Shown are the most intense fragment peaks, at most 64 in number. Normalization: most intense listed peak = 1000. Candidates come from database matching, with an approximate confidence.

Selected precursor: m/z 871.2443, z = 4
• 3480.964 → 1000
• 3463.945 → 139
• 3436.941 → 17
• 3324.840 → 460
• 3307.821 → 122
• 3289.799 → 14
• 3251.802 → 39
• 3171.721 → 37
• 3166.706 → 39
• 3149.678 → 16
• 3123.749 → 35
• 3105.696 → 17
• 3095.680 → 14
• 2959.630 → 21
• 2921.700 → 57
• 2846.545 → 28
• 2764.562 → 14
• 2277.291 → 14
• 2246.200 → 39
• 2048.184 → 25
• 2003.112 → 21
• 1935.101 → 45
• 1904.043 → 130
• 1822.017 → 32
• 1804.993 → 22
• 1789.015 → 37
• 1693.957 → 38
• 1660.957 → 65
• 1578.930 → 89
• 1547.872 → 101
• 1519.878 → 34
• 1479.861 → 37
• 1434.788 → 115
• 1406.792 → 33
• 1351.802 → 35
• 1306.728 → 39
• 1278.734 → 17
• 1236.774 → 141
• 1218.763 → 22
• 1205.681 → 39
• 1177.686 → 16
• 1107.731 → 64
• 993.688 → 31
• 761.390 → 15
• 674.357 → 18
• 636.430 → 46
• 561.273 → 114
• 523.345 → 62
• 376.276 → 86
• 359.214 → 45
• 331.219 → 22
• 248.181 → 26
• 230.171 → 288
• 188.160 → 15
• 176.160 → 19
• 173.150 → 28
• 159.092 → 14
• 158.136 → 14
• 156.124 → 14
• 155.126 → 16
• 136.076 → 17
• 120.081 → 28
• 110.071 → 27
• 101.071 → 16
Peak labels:
  376.28 y1 +K[+229.1629]
  523.35 y2 +F
  636.43 y3 +L
  993.69 y4 +K[+229.1629]
  1107.73 y5 +N
  1236.77 y6 +E
  1351.80 y7 +D
  1479.86 y8 +Q
  1578.93 y9 +V
  1693.96 y10 +D
  1822.02 y11 +Q
  1935.10 y12 +L
  2048.18 y13 +L
  2277.29 y15 +TQ
  2921.70 y19
  3123.75 y21 +SD
  359.21 b1 +[+229.1629]-E
  561.27 b3 +SD
  674.36 b4 +L
  761.39 b5 +S
  1205.68 b7 +SK[+229.1629]
  1306.73 b8 +T
  1434.79 b9 +Q
  1547.87 b10 +L
  1660.96 b11 +L
  1789.02 b12 +Q
  1904.04 b13 +D
  2003.11 b14 +V
  2246.20 b16 +QD
  2846.55 b19 +ENK[+229.1629]
  2959.63 b20 +L
  1218.76 y6-H2O
  1804.99 y11-NH3
  331.22 a1
  1177.69 a7
  1278.73 a8
  1406.79 a9
  1519.88 a10
  101.07 immonium Q
  120.08 immonium F
  230.17 cleaved tag
Likeliest peptide: [+229.1629]-ESDLSSK[+229.1629]TQLLQDVQDENK[+229.1629]LFK[+229.1629] [0.99]
Chemical formula: C142[13C]16H261N33[15N]4O49; Share of listed intensity explained: 51%; Bond coverage: 19 of 21; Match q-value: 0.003; Taxon: Homo sapiens

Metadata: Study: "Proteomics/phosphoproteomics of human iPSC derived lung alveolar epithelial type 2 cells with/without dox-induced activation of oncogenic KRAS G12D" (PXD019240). The origin of the sample is Homo sapiens. Sample details: strain: iPSC line with NKX2-1 GFP and SFTPC tdTomato reporters; material: iPSC-derived alveolar epithelial type 2 cells; genotype: doxycycline-inducible KRAS G12D in AAVS1; extract: whole proteome; tmt mix: doxycycline vs vehicle. enzyme=trypsin. The instrument in this experiment was Q Exactive HF-X. The peak lists were processed by MaxQuant, which moves fragments of known charge to their 1+ m/z.